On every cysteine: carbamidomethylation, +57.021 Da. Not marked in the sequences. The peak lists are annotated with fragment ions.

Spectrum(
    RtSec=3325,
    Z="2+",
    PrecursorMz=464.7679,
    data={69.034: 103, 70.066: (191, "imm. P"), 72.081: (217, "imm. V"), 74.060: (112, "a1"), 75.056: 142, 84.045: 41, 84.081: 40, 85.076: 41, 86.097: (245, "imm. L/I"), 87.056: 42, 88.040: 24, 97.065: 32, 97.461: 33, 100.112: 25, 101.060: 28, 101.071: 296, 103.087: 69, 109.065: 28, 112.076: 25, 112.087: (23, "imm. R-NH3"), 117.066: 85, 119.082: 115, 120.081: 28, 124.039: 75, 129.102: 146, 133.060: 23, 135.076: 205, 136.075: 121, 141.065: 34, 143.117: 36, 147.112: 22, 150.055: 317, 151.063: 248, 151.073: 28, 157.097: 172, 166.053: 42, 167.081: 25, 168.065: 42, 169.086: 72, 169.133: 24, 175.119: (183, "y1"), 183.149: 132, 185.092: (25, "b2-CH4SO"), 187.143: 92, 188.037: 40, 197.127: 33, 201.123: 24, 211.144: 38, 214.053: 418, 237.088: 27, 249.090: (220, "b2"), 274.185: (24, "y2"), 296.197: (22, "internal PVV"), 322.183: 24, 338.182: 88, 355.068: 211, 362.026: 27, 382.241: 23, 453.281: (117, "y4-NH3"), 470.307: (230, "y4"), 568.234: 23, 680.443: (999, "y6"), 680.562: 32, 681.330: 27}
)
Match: TM(ox)PLPVVR (confidence 95%)
Modified residues: oxidation on M2 | Chemical formula: C41H73N11O11S | Precursor mass error: +0.1 ppm | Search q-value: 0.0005 | Precursor neutral mass: 927.521 Da | Stretches of unproven order: T1-M2, P3-L4, P5-V6

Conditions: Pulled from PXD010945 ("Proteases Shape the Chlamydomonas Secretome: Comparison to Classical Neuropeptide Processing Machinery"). This sample is of Chlamydomonas reinhardtii origin. Experimental condition: material: soluble secretome of mating gametes; extract: SDS-PAGE gel slice, tryptic digest. Digestion was done with trypsin. Mass spectrometer used: Orbitrap Fusion.